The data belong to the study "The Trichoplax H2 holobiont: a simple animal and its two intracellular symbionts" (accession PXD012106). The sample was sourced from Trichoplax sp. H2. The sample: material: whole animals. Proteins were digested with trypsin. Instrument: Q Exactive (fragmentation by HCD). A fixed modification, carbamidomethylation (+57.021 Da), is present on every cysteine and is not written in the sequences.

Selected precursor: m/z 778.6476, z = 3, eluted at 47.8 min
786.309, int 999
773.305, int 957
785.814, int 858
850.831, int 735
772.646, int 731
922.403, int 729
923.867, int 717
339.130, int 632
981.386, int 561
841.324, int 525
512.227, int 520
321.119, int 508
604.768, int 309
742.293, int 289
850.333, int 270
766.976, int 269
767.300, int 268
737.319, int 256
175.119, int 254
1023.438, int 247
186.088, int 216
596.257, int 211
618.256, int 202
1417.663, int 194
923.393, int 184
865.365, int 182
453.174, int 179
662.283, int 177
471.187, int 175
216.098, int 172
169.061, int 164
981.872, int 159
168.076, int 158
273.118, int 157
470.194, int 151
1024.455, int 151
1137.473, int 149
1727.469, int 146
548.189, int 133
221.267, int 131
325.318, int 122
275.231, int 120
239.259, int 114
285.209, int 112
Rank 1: QGSTNFESCDANTGQCNCKR
Est. probability: 99%
Other candidates: none found
Modifications: only the fixed ones
Chemical formula: C88H140N32O37S3
Theoretical neutral mass: 2332.9219 Da
Intensity explained: 61%
Backbone bonds with an ion: 14 of 19
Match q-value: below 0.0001
From protein: Uncharacterized protein (TRIADDRAFT_24524, B3RUG1)
Protein positions: 799-818
Observed mass: 2332.921 Da
Stretches of unproven order: Q1-G2, T4-N5, C16-K19
Explained peaks:
786.309, int 999 (y13 2+ isotope)
773.305, int 957 (n/a)
785.814, int 858 (y13 2+)
850.831, int 735 (n/a)
772.646, int 731 (prec-H2O 3+)
922.403, int 729 (y7)
923.867, int 717 (y15 2+)
339.130, int 632 (n/a)
981.386, int 561 (n/a)
841.324, int 525 (y14-H2O 2+)
512.227, int 520 (y8 2+)
321.119, int 508 (n/a)
604.768, int 309 (y10 2+)
742.293, int 289 (y12 2+)
850.333, int 270 (y14 2+)
766.976, int 269 (n/a)
767.300, int 268 (n/a)
737.319, int 256 (y5)
175.119, int 254 (y1)
1023.438, int 247 (y8)
186.088, int 216 (b2)
596.257, int 211 (y10-NH3 2+)
618.256, int 202 (b6-NH3)
1417.663, int 194 (n/a)
923.393, int 184 (n/a)
865.365, int 182 (y6)
453.174, int 179 (n/a)
662.283, int 177 (y11 2+)
471.187, int 175 (b5-NH3)
216.098, int 172 (internal TN)
169.061, int 164 (b2-NH3)
981.872, int 159 (n/a)
168.076, int 158 (b2-H2O)
273.118, int 157 (b3)
470.194, int 151 (b5-H2O)
1024.455, int 151 (n/a)
1137.473, int 149 (y9)
1727.469, int 146 (n/a)
548.189, int 133 (n/a)
221.267, int 131 (n/a)
325.318, int 122 (n/a)
275.231, int 120 (n/a)
239.259, int 114 (n/a)
285.209, int 112 (n/a)